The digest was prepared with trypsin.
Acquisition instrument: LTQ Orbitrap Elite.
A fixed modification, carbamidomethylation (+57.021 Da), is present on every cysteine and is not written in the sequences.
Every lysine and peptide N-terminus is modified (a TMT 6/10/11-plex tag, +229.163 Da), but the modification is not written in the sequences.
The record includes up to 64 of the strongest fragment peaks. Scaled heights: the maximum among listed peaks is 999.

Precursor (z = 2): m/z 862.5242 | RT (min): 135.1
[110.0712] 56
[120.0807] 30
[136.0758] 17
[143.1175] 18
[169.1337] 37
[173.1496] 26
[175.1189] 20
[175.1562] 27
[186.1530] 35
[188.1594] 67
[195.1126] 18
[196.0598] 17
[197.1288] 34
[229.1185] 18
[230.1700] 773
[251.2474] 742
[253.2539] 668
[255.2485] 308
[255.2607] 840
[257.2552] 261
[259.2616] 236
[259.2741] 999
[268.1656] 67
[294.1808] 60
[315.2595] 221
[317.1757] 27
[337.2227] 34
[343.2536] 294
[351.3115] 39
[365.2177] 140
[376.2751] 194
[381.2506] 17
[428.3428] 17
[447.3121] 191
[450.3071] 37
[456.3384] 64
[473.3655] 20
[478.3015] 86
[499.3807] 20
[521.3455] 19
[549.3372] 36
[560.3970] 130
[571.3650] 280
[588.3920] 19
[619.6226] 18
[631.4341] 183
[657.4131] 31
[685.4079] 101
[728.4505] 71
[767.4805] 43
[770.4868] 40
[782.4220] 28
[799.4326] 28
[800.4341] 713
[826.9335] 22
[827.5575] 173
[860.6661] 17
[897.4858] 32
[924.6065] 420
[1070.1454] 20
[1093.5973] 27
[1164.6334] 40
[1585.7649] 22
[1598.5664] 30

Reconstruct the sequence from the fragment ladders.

The precursor at m/z 862.5242, charge 2+, has a neutral mass of 1723.034 Da.

Stepping through the y ions from the C-terminus, beginning from water plus a proton (19.018):
y1 376.2751: +357.2573 = K(+229.16)
y2 447.3121: +71.0370 = A
y3 560.3970: +113.0849 = L/I
y4 631.4341: +71.0371 = A
y6 827.5575: +196.1234 = a gap that could be P + V
y7 924.6065: +97.0490 = P
Going from the last y ion to the whole peptide (MH+): 799.43 = a gap that this step does not resolve

b ladder from the N-terminus, baseline proton = 1.007:
b1 343.2536: +342.2463 = L/I with the terminal +229.16
b2 456.3384: +113.0848 = L/I
b3 571.3650: +115.0266 = D
b4 685.4079: +114.0429 = N
b5 800.4341: +115.0262 = D
b6 897.4858: +97.0517 = P
b8 1093.5973: +196.1115 = a gap that could be P + V

What the steps support is LLDNDP{196.1115}ALAK; they leave the rest open. L = Leu or Ile.

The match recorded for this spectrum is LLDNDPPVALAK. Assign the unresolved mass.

The gap of 196.1115 is PV, calculated 196.121.
Its calculated mass is 1723.029 Da, and the precursor gives 1723.034.

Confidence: 99%
Peak assignments:
230.1700  whole tag
268.1656  int PVA
294.1808  int PPV
315.2595  a1
343.2536  b1
365.2177  int PPVA
376.2751  y1
381.2506  int PVAL
428.3428  a2
447.3121  y2
456.3384  b2
478.3015  int PPVAL
549.3372  int PPVALA
560.3970  y3
571.3650  b3
631.4341  y4
657.4131  a4
685.4079  b4
782.4220  b5-H2O
800.4341  b5
827.5575  y6
897.4858  b6
924.6065  y7
1093.5973  b8